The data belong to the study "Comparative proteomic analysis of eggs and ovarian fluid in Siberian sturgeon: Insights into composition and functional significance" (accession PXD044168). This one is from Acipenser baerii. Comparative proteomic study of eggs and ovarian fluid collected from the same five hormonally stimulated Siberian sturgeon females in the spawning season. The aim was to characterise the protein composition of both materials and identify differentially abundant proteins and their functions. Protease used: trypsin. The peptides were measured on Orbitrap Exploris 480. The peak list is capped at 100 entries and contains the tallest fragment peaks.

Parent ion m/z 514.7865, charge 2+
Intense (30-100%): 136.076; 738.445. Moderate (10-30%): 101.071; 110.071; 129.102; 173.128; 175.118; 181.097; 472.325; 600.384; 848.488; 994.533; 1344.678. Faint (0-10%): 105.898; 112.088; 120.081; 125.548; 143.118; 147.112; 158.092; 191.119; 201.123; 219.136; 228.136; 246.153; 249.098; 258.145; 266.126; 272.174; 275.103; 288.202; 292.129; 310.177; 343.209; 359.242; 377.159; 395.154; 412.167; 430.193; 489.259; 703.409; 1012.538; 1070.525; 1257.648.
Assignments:
175.12 → y1+
288.20 → y2+
359.24 → y3+
472.33 → y4+
600.38 → y5+
292.13 → b2+
158.09 → y1-NH3+
848.49 → y7-NH3+
275.10 → b2-NH3+
412.17 → b3-NH3+
101.07 → Imm-Q
110.07 → Imm-H
112.09 → Imm-R-NH3
136.08 → Imm-Y
Call: YQHQLALR (near certain)
Modifications: none | Cleavages seen: 6 of 7 | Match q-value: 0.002